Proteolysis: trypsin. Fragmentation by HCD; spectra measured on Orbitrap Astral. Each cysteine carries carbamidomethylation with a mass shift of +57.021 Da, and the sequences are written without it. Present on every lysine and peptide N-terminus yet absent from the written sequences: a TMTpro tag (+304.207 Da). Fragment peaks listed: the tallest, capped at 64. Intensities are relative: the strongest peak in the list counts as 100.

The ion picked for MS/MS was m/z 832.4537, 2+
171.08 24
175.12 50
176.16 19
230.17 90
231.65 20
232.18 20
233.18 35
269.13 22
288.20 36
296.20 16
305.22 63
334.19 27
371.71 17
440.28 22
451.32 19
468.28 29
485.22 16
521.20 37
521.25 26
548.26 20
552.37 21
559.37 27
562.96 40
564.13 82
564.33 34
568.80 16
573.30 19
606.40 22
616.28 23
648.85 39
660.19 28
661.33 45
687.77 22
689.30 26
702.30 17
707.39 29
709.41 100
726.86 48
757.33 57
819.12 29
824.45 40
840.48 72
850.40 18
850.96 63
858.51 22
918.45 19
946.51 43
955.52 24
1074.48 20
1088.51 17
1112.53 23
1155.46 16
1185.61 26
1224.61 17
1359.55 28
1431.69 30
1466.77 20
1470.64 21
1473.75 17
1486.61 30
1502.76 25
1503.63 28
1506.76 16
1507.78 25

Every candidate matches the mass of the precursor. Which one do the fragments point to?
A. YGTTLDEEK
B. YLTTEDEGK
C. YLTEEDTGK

Answer: A
Matching the b and y ions to the spectrum gives 6 for A, 2 for B and 2 for C.

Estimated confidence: 85%
Assigned peaks: 305.22 whole tag; 440.28 a1; 451.32 y1; 468.28 b1; 709.41 y3; 824.45 y4; 840.48 b5; 955.52 b6